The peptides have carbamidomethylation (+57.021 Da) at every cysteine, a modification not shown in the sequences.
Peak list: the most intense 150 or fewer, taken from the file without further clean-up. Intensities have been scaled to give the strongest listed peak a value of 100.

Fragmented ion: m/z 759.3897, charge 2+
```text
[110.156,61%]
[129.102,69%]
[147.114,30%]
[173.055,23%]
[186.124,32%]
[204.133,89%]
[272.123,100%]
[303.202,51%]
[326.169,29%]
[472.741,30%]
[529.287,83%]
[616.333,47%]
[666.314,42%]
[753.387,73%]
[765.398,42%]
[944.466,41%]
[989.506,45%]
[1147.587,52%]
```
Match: DGVVSAHVHSPEVGK
How sure: firm
Modifications: none; Calculated mass: 1516.7634 Da; Precursor mass error: +0.9 ppm; Explained intensity: 86%; Bond coverage: 11 of 14; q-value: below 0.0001; Protein match: Beta sliding clamp (dnaN, O06672); Protein's organism: Streptococcus pneumoniae; Order not shown by the fragments: D1-G2, S5-A6, P11-E12
Assigned peaks: b3 = 272.123, y2 = 204.133, y5 = 529.287, y7 = 753.387, y1-H2O = 129.102, y11 = 1147.587, y3 = 303.202, y6 = 616.333, y9 = 989.506, b8 = 765.398, b7 = 666.314, y2-H2O = 186.124, y1 = 147.114, int(PEV) = 326.169, b2 = 173.055

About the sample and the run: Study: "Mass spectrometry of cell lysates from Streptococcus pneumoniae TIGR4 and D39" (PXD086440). The study covers Streptococcus pneumoniae TIGR4 and Streptococcus pneumoniae D39. Sample conditions: strain: D39; genotype: wild type; material: cell lysate; extract: size-exclusion fractions 4-5, >10 kDa, SDS-PAGE band. The proteins had been digested by trypsin. These spectra were measured on Q Exactive HF.